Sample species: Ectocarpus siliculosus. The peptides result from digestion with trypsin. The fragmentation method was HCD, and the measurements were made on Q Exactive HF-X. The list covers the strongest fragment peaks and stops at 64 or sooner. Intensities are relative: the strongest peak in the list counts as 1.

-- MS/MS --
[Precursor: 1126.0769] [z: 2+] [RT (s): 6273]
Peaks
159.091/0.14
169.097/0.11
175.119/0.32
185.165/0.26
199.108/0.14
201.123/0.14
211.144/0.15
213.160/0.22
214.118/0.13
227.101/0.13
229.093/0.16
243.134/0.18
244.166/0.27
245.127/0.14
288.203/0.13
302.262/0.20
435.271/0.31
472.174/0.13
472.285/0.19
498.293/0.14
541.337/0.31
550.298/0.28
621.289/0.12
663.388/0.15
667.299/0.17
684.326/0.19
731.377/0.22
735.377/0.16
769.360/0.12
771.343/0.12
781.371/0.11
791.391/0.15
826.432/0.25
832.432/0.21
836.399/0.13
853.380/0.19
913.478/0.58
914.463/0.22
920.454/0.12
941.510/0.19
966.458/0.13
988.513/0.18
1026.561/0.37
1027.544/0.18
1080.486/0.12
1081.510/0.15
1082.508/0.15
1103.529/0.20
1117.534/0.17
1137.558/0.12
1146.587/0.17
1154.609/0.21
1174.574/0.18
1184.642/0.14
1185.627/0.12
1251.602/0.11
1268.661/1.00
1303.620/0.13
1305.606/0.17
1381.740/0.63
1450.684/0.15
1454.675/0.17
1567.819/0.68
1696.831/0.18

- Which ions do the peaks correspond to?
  {"y1 +R": 175.12, "y2 +L": 288.20, "y3 +F": 435.27, "y4 +D": 550.30, "y5 +L": 663.39, "y7 +SY": 913.48, "y8 +L": 1026.56, "y9 +Q": 1154.61, "y10 +N": 1268.66, "y11 +L": 1381.74, "y12 +W": 1567.82, "b2 +LV": 213.16, "b6": 684.33, "b6-NH3": 667.30, "b7-NH3": 853.38, "b8-NH3": 966.46, "a2": 185.17, "int LS": 201.12, "int VN": 214.12, "int NN": 229.09, "Imm-W": 159.09}

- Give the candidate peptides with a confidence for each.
  LVNNNEWLNQLSYLDFLR, almost certain, 99%

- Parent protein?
  Tyrosine--tRNA ligase (Esi_0053_0006, D8LPN5), residues 230 to 247.